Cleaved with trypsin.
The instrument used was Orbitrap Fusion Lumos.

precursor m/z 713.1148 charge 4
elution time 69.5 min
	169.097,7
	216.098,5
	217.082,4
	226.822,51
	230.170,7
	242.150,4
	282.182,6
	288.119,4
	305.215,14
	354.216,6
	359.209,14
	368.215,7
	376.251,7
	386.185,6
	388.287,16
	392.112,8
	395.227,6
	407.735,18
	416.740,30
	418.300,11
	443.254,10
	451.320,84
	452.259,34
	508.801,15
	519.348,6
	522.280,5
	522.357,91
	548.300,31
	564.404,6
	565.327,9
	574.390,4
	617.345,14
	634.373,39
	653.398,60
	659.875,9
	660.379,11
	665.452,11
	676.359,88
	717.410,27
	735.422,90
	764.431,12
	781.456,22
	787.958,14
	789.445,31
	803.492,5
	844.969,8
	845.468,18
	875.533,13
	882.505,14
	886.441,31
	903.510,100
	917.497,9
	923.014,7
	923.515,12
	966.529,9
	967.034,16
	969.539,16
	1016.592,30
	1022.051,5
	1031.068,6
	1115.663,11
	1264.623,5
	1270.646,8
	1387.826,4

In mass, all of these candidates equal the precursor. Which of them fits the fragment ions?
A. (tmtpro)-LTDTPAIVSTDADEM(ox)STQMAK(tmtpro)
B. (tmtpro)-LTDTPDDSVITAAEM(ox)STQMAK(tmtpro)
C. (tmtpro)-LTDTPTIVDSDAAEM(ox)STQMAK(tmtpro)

Answer: A

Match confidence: secure, 99%
Marked peaks: [(169.097, "internal PA"), (217.082, "internal TD"), (282.182, "internal PAI"), (288.119, "internal TDA"), (305.215, "intact tag"), (392.112, "internal DEM(ox)"), (418.300, "b(1)"), (451.320, "y(1)"), (519.348, "b(2)"), (522.357, "y(2)"), (634.373, "b(3)"), (653.398, "y(3)"), (717.410, "b(4)-H2O"), (735.422, "b(4)"), (764.431, "y(4)-NH3"), (781.456, "y(4)"), (882.505, "y(5)"), (903.510, "b(6)"), (969.539, "y(6)"), (1016.592, "b(7)"), (1115.663, "b(8)")]